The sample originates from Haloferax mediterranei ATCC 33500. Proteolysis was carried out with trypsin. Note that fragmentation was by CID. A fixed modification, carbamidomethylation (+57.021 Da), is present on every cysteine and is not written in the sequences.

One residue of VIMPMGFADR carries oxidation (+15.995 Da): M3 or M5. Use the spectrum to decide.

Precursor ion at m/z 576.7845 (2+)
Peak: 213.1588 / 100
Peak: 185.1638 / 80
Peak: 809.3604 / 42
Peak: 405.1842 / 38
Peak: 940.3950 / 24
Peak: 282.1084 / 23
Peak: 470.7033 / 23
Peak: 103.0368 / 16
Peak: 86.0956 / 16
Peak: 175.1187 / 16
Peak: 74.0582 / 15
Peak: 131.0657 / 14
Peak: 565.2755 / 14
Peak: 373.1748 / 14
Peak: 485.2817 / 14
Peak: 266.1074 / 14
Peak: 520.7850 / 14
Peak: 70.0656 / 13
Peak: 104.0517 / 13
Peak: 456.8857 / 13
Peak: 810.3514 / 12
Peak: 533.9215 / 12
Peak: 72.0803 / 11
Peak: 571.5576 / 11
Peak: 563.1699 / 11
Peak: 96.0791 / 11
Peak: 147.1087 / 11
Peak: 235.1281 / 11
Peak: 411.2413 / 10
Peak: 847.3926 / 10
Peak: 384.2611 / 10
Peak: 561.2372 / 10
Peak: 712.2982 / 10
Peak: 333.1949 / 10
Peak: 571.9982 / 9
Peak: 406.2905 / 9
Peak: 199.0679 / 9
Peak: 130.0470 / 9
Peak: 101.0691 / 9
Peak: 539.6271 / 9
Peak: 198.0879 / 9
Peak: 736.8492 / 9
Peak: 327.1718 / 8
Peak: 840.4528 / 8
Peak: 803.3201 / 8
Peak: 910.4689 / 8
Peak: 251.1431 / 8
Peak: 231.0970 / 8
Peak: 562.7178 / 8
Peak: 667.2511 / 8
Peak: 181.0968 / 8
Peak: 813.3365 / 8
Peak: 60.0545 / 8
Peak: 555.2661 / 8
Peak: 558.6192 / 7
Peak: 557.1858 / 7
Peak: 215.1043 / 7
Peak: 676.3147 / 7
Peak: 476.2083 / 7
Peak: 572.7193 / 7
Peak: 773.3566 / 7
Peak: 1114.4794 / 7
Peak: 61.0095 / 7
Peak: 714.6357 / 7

y7^2+ at 405.1842, y6 at 712.2982 and y7 at 809.3604 can be matched with the modification on M5, but not with it on M3. The site is M5, that is, VIMPM(+15.99)GFADR.

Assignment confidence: high
Fragment ions:
* 70.07 = immonium P
* 72.08 = immonium V
* 86.10 = immonium L/I
* 104.05 = immonium M
* 175.12 = y1
* 185.16 = a2
* 213.16 = b2
* 405.18 = y7^2+
* 470.70 = y8^2+
* 565.28 = y5
* 712.30 = y6
* 809.36 = y7
* 940.40 = y8